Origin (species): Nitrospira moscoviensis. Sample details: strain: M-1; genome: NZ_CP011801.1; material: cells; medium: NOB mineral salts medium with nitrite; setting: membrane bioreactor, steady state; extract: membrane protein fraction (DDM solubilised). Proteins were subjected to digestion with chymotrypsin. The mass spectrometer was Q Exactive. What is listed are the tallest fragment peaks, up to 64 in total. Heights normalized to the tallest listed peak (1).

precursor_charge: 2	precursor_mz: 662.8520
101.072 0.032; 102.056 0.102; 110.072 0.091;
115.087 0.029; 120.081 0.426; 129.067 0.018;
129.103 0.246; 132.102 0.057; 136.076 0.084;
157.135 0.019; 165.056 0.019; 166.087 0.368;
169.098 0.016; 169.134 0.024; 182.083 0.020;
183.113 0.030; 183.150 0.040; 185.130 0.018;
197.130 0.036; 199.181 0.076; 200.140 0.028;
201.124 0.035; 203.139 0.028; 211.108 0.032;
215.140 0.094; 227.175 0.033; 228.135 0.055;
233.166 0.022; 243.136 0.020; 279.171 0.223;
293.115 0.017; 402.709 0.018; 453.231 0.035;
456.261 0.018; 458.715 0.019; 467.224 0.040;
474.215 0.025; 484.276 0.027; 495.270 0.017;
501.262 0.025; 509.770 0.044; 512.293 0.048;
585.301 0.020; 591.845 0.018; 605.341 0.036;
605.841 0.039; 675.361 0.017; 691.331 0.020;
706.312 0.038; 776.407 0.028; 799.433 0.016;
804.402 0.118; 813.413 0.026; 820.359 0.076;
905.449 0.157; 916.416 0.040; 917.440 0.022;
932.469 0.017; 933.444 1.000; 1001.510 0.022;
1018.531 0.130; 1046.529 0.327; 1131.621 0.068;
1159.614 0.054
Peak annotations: 166.087: y1 +F | 279.171: y2 +L | 813.413: y6 | 228.135: b2 +LN | 512.293: b4 +QR | 675.361: b5 +Y | 804.402: b6 +E | 402.709: b6^2+ | 933.444: b7 +E | 467.224: b7^2+ | 1046.529: b8 +I | 1159.614: b9 +L | 211.108: b2-NH3 | 495.270: b4-NH3 | 916.416: b7-NH3 | 458.715: b7-NH3^2+ | 200.140: a2 | 776.407: a6 | 905.449: a7 | 1018.531: a8 | 1131.621: a9 | 199.181: int. IL-CO | 215.140: int. EI-CO | 227.175: int. IL | 243.136: int. EI | 293.115: int. YE | 101.072: imm. Q | 102.056: imm. E | 120.081: imm. F | 136.076: imm. Y
Possible sequences:
1. LNQRYEEILF, probability 99%
Elemental formula: C61H93N15O18
Monoisotopic mass: 1323.6823 Da
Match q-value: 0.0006
Neutral mass: 1323.689 Da